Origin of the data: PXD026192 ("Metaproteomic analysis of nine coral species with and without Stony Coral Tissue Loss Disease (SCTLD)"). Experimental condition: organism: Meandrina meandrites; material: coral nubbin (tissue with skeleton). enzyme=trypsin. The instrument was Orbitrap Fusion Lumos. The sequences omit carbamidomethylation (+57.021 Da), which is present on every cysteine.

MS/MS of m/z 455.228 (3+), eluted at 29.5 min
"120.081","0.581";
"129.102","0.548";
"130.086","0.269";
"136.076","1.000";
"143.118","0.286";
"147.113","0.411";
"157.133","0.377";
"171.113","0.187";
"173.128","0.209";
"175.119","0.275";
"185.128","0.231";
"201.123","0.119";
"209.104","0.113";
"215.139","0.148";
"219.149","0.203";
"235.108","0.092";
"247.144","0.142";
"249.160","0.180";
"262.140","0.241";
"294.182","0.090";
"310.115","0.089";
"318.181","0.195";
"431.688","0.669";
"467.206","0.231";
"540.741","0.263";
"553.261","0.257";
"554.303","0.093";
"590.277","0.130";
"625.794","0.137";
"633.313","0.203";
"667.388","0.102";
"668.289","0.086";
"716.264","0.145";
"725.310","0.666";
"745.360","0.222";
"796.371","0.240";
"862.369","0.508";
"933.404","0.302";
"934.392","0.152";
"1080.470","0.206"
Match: IAVFAHGDYQDK [almost certain, 99%]
Mods: none
Calculated monoisotopic mass: 1362.6568 Da
Matched intensity: 79%
Bond coverage: 10 of 11
Observed mass: 1362.662 Da
Order not fixed by the main ion series: Y9-Q10
Peak identities:
"120.081","0.581" "immonium F";
"129.102","0.548" "y1-H2O";
"130.086","0.269" "y1-NH3";
"136.076","1.000" "immonium Y";
"143.118","0.286" "internal-AV-CO";
"147.113","0.411" "y1";
"157.133","0.377" "a2";
"171.113","0.187" "internal-AV";
"173.128","0.209" "n/a";
"175.119","0.275" "n/a";
"185.128","0.231" "b2";
"201.123","0.119" "n/a";
"209.104","0.113" "internal-AH";
"215.139","0.148" "n/a";
"219.149","0.203" "internal-VF-CO";
"235.108","0.092" "n/a";
"247.144","0.142" "internal-VF";
"249.160","0.180" "n/a";
"262.140","0.241" "y2";
"294.182","0.090" "n/a";
"310.115","0.089" "internal-HGD";
"318.181","0.195" "internal-AVF";
"431.688","0.669" "y7++";
"467.206","0.231" "y8++";
"540.741","0.263" "y9++";
"553.261","0.257" "y4";
"554.303","0.093" "n/a";
"590.277","0.130" "y10++";
"625.794","0.137" "y11++";
"633.313","0.203" "n/a";
"667.388","0.102" "n/a";
"668.289","0.086" "y5";
"716.264","0.145" "n/a";
"725.310","0.666" "y6";
"745.360","0.222" "n/a";
"796.371","0.240" "n/a";
"862.369","0.508" "y7";
"933.404","0.302" "y8";
"934.392","0.152" "n/a";
"1080.470","0.206" "y9"